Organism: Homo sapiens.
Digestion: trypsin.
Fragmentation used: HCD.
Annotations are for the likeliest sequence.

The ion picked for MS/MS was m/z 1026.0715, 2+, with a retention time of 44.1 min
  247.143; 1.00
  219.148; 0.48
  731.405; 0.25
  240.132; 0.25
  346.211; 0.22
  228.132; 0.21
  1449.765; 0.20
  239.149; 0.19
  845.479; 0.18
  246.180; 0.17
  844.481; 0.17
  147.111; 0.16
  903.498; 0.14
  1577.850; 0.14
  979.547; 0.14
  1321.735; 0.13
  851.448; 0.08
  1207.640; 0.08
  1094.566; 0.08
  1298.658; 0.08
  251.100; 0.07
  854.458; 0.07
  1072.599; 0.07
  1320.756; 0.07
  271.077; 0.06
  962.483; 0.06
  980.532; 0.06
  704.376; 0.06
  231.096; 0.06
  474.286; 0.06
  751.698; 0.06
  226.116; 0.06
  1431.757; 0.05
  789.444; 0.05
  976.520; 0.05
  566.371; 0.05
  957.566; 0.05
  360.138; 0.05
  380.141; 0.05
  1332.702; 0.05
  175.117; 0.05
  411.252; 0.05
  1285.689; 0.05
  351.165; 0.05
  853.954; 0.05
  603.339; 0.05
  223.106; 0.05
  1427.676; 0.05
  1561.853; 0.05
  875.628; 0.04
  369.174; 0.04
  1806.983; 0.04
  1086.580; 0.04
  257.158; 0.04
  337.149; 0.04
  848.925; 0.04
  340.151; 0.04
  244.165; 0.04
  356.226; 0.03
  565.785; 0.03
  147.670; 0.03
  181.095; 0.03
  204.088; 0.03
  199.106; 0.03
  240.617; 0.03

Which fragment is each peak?
y1 +K 147.111 | y2 +V 246.180 | y4 +EV 474.286 | y5 +E 603.339 | y6 +T 704.376 | y7 +F 851.448 | y8 +K 979.547 | y9 +D 1094.566 | y10 +L 1207.640 | y11 +I 1320.756 | y12 +E 1449.765 | b2 +VF 247.143 | b3 +V 346.211 | b6 +QKE 731.405 | b7 +I 844.481 | b8 +L 957.566 | b9 +D 1072.599 | b13 1577.850 | b13++ 789.444 | b14++ +E 853.954 | b15++ +V 903.498 | y12-H2O 1431.757 | a2 219.148 | internal VQ 228.132 | internal TE 231.096 | internal QK 257.158 | internal VQK 356.226 | internal TEE 360.138 | b7 iso1 845.479 | b14++ iso1 854.458

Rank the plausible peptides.
#1 VFVQKEILDKFTEEVVK (confidence 99%)